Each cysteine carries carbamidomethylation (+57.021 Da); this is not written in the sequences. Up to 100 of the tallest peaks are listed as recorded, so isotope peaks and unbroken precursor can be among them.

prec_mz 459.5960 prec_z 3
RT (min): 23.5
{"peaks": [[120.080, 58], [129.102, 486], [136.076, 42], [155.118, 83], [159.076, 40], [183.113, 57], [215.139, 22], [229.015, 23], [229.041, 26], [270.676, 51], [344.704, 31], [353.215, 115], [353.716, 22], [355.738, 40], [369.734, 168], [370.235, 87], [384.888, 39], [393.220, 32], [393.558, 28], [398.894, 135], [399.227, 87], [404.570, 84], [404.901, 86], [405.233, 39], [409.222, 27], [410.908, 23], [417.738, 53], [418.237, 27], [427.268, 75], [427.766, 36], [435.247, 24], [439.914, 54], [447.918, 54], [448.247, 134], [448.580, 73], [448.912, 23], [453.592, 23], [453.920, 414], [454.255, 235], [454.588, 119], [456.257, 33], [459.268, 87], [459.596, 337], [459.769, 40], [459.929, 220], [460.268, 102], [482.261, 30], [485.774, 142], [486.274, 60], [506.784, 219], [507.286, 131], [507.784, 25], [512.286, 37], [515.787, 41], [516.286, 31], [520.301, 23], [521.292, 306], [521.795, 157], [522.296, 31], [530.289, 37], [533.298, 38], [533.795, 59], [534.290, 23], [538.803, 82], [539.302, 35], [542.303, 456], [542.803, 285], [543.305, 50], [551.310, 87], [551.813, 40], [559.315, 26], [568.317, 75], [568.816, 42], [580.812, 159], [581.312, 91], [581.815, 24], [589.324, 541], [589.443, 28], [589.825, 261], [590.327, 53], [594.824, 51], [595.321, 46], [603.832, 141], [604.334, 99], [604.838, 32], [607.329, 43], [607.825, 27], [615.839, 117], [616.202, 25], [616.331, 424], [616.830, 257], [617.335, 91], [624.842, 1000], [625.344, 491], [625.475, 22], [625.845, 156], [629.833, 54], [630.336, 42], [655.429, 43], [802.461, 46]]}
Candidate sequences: {"KATLEEARRRF": "99%"}
Modified residues: none
Explained intensity: 52%
Bond coverage: 6 of 10
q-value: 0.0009
Taxon: Homo sapiens
Order taken from the database: A7-F11
Labelled peaks: y5^2+ (353.22), y6^2+ (417.74), y7^2+ (482.26), y8^2+ (538.80), y9^2+ (589.32), y9^3+ (393.22), y10^2+ (624.84), y5-NH3^2+ (344.70), y6-NH3^2+ (409.22), y8-NH3^2+ (530.29), y9-NH3^2+ (580.81), y10-H2O^2+ (615.84), y10-NH3^2+ (616.33), b2-NH3 (183.11), prec-H2O^3+ (453.59), prec-NH3^3+ (453.92), prec^3+ (459.60), TL internal (215.14), imm. F (120.08), y5^2+ M+1 (353.72), y9^3+ M+1 (393.56), y6^2+ M+1 (418.24), prec-NH3^3+ M+1 (454.26), prec-NH3^3+ M+2 (454.59), prec^3+ M+1 (459.93), prec^3+ M+2 (460.27), y8^2+ M+1 (539.30), y9-NH3^2+ M+1 (581.31), y9-NH3^2+ M+2 (581.82), y9^2+ M+1 (589.83), y9^2+ M+2 (590.33), y10-NH3^2+ M+1 (616.83), y10-NH3^2+ M+2 (617.34), y10^2+ M+1 (625.34), y10^2+ M+2 (625.85)

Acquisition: The origin of the sample is Homo sapiens. Sample details: material: frontal cortex; clinical group: Alzheimer's disease. Digest: Lys-N. MS/MS on Orbitrap Eclipse, fragmentation by HCD.